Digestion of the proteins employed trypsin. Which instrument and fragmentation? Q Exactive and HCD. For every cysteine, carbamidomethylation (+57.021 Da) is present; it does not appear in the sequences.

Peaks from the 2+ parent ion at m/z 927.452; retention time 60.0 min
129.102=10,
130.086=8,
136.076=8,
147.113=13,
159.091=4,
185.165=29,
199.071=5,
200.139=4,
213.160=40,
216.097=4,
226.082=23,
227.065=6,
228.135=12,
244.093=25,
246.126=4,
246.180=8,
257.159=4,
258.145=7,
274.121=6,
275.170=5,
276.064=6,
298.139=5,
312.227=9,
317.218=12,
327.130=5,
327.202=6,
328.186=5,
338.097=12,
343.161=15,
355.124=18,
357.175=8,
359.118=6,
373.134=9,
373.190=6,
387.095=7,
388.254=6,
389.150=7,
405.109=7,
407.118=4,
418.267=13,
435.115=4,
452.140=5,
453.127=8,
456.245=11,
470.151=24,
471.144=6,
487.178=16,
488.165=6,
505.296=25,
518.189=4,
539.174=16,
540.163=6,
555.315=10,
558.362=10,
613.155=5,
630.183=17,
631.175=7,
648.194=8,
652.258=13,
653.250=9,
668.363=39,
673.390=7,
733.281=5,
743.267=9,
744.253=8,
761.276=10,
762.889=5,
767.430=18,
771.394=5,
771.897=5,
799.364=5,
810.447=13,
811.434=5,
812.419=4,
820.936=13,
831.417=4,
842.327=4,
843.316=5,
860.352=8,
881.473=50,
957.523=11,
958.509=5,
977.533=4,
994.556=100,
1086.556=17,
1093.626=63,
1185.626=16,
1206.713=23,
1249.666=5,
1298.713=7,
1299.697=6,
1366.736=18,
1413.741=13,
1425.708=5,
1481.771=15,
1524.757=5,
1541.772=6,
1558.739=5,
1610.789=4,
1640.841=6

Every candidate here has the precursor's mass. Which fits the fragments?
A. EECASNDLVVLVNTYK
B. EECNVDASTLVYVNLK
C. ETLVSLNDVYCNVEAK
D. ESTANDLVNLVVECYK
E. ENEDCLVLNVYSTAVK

Option: E; peptide: ENEDCLVLNVYSTAVK. How many b and y ions does each candidate match? 1 for A, 1 for B, 2 for C, 1 for D and 20 for E.

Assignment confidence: almost certain, 99%
Annotated peaks: 147.113 y1, 246.180 y2, 317.218 y3, 418.267 y4, 505.296 y5, 668.363 y6, 767.430 y7, 881.473 y8, 994.556 y9, 1093.626 y10, 1206.713 y11, 1366.736 y12, 1481.771 y13, 1610.789 y14, 244.093 b2, 373.134 b3, 488.165 b4, 648.194 b5, 761.276 b6, 860.352 b7, 129.102 y1-H2O, 130.086 y1-NH3, 977.533 y9-NH3, 226.082 b2-H2O, 227.065 b2-NH3, 355.124 b3-H2O, 470.151 b4-H2O, 630.183 b5-H2O, 631.175 b5-NH3, 743.267 b6-H2O, 744.253 b6-NH3, 842.327 b7-H2O, 843.316 b7-NH3, 216.097 a2, 733.281 a6, 185.165 int LV-CO, 200.139 int LN-CO, 213.160 int LV, 228.135 int LN, 246.126 int CL-CO, 274.121 int CL, 276.064 int DC, 327.202 int VLN, 359.118 int NED, 373.190 int CLV, 387.095 int EDC-H2O, 389.150 int DCL, 405.109 int EDC, 518.189 int EDCL, 136.076 immonium Y